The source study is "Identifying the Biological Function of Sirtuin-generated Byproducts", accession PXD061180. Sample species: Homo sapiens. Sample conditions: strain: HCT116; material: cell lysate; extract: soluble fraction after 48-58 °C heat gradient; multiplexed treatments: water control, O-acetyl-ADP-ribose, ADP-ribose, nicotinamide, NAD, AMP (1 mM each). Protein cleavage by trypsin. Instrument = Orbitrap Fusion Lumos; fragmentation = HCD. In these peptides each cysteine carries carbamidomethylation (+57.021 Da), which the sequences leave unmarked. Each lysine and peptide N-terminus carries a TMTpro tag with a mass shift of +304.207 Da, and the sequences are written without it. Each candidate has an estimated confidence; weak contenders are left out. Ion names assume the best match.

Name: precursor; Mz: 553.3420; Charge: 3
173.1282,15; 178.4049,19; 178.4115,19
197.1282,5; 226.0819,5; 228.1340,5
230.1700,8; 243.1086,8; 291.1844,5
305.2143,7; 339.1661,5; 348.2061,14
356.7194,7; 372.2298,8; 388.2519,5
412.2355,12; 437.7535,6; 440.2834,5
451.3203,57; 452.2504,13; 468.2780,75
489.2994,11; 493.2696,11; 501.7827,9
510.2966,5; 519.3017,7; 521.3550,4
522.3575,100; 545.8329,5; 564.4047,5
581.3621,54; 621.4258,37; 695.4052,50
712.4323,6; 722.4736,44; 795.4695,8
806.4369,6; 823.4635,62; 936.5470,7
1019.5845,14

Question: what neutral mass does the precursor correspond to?
1657.004 Da. Working: subtract the proton mass 1.00728 from the m/z, then multiply by 3.

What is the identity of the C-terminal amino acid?
K (lysine).

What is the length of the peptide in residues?
Residue count: 9.

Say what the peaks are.
y1 = 451.3203; y2 = 522.3575; y3 = 621.4258; y4 = 722.4736; b1 = 468.2780; b2 = 581.3621; b3 = 695.4052; b4 = 823.4635; b5 = 936.5470; b4-17 = 806.4369; b6-18 = 1019.5845; a1 = 440.2834; a4 = 795.4695; int. IN = 228.1340; int. NQ = 243.1086; intact tag = 305.2143

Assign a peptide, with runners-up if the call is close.
YINQLTVAK (99%)

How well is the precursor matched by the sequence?
Computed m/z 553.3426, giving -1.1 ppm error.

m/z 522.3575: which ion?
Ion y2 is the peak at m/z 522.3575: the last 2 residues (AK), charge 1+.